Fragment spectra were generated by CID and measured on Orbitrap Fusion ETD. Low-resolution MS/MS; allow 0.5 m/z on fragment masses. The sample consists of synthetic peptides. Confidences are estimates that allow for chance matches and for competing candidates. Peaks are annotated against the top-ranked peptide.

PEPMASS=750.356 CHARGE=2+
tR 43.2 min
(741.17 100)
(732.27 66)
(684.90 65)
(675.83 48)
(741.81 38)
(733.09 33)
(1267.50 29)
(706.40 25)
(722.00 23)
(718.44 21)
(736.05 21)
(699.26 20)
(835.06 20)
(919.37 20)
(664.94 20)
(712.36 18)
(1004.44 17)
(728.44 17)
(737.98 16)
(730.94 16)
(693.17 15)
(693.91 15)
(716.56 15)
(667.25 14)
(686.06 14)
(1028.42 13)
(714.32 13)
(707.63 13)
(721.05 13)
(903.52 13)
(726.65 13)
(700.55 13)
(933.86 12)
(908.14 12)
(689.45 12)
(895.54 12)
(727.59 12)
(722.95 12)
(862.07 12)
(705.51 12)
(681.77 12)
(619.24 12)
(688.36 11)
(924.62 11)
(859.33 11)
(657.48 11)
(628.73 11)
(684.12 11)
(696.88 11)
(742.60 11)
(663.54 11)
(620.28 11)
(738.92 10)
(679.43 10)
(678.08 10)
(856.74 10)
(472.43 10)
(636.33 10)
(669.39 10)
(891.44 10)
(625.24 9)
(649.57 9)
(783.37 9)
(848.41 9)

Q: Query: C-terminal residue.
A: Leucine or isoleucine, symbol L/I.

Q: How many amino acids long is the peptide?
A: Peptide length = 13 residues.

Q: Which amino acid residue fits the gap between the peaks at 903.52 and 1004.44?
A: The spacing comes out at 100.92. That corresponds to threonine (T), residue mass 101.05.

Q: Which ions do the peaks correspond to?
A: y5 at 472.43, y8 +MHY at 903.52, y9 +T at 1004.44, b6 at 728.44, b8 +HY at 1028.42, b11 +PAA at 1267.50, b12^2 +T at 684.90, parent-H2O^2 at 741.17

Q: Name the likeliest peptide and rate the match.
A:
1. NYAFTMHYPAATL (confident, 98%)

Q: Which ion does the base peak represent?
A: m/z 741.17 is due to parent-H2O^2, that is, the whole peptide after loss of water.

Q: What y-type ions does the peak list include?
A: y5, y8 and y9.

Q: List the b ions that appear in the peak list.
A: b6, b8, b11 and b12.